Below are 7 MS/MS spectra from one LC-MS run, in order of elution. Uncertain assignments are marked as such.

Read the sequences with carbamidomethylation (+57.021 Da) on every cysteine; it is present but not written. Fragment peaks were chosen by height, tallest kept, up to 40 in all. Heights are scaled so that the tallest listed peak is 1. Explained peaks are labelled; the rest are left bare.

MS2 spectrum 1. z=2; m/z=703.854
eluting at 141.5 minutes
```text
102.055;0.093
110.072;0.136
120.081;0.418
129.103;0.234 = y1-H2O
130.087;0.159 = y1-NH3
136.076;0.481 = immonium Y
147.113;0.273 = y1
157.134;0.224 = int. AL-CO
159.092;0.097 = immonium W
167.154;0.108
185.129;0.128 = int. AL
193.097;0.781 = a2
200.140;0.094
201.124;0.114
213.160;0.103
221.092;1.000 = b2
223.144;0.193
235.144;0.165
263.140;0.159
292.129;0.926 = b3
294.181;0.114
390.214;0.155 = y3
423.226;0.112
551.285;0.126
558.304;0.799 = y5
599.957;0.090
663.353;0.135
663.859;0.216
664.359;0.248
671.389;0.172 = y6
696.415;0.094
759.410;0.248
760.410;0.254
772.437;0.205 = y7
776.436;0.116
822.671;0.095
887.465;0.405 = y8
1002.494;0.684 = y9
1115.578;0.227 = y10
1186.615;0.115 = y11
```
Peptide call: GYALDN(deam)TLPAGWK - 0.99
Monoisotopic mass: 1405.6878 Da

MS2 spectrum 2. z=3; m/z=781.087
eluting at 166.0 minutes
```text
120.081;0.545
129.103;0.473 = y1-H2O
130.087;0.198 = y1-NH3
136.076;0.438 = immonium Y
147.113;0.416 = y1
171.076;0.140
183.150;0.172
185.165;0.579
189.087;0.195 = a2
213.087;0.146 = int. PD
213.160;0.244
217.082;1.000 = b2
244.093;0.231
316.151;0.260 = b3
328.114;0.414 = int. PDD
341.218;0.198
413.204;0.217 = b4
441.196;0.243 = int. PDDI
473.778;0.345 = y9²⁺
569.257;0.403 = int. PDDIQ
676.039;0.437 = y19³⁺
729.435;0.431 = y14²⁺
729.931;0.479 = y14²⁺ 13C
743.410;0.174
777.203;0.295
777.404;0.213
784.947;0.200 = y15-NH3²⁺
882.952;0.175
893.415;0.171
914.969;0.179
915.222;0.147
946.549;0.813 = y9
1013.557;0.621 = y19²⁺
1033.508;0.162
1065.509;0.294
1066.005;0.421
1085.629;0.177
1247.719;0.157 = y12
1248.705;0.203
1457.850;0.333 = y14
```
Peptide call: TDVPDDIQPITSLPGVARYGVK - 0.90
Monoisotopic mass: 2340.2325 Da

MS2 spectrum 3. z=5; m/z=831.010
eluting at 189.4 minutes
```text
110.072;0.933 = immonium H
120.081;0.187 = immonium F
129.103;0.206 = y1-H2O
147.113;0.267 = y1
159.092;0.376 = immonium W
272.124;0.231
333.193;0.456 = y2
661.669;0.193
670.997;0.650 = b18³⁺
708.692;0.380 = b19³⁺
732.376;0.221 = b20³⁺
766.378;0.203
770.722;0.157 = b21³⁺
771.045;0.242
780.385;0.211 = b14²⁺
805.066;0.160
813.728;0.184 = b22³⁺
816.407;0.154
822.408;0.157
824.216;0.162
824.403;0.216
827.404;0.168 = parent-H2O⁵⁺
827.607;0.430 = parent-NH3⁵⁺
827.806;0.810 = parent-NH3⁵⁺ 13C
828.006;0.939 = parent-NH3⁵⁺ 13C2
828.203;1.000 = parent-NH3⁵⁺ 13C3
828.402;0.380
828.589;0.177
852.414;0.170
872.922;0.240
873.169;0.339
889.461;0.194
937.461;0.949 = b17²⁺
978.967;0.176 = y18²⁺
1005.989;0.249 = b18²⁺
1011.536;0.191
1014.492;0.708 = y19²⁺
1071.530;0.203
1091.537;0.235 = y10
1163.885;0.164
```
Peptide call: FARDTGNIGQERVDTVNHLADELINSGHSDAATIAEWK - 0.90
Monoisotopic mass: 4150.0104 Da

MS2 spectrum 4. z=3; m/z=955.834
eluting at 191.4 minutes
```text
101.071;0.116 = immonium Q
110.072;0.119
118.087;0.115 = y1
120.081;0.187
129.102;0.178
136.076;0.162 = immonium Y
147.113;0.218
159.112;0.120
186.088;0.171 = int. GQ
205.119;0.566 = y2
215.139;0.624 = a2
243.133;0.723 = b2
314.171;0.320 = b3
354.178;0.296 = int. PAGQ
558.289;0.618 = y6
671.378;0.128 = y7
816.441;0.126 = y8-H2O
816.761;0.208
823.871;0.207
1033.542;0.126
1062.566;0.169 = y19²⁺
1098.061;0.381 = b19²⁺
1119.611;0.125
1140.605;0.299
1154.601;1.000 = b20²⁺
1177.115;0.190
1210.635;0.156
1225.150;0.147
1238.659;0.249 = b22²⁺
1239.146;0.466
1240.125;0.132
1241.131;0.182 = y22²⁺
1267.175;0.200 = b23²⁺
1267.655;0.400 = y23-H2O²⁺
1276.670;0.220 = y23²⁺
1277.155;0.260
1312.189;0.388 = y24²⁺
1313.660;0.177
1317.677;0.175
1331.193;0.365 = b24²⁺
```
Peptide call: LEAAEDIAYQLSRSRNITYLPAGQSV - 0.90
Monoisotopic mass: 2864.4668 Da

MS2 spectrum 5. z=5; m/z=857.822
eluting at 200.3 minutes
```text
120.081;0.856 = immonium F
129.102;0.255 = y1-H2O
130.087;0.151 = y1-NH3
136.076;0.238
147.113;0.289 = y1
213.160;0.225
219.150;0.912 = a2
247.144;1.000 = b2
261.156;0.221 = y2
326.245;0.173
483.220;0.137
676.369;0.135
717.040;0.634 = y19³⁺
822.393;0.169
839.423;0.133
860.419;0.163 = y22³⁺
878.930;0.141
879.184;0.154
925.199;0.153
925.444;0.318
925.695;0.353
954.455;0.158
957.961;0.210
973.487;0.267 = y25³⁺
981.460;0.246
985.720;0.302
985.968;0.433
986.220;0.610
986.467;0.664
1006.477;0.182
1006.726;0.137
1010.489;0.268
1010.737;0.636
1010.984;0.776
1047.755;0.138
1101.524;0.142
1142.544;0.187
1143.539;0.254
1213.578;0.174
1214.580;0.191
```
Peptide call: VFVNQWQVNHDPELWEDPSEFRPERFLTADGTAINK - 0.60; another sequence or form - 0.40

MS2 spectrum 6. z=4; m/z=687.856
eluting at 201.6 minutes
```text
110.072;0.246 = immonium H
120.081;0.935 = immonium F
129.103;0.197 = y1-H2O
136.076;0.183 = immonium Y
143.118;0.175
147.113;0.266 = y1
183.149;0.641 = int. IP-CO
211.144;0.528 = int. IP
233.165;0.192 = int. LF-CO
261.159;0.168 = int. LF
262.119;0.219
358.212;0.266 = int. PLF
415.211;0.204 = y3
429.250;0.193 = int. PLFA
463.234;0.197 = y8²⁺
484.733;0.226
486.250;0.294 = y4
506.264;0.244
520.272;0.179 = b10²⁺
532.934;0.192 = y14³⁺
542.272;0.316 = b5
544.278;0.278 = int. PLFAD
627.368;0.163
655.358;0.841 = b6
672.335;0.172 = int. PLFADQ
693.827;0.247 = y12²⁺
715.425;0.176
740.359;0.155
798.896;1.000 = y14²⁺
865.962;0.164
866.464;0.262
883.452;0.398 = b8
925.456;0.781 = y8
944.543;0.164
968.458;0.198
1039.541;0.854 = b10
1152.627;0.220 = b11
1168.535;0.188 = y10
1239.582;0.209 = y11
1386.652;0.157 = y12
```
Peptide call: AIYHGIPMVGIPLFADQPDNIAHMK - 0.99
Monoisotopic mass: 2747.3927 Da

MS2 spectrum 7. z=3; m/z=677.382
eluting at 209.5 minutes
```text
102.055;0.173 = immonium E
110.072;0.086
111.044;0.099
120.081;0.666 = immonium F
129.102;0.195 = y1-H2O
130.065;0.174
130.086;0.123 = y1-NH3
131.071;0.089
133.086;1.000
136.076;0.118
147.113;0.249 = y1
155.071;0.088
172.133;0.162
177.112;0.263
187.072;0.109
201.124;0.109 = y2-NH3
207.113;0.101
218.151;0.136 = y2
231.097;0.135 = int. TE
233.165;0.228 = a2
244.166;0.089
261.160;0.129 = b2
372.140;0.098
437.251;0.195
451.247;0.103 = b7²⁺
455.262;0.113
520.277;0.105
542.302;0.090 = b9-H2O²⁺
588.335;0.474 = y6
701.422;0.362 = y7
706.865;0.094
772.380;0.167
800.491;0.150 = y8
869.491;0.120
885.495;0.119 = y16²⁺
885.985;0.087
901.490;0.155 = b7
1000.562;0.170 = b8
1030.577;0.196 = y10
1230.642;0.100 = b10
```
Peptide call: FLEQRNLVTEVLGALEAK - 0.90
Monoisotopic mass: 2029.1208 Da

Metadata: Organism(s): Homo sapiens. Sample conditions: method: Q Exactive, LC-MS/MS. MS2 fragmentation method: HCD.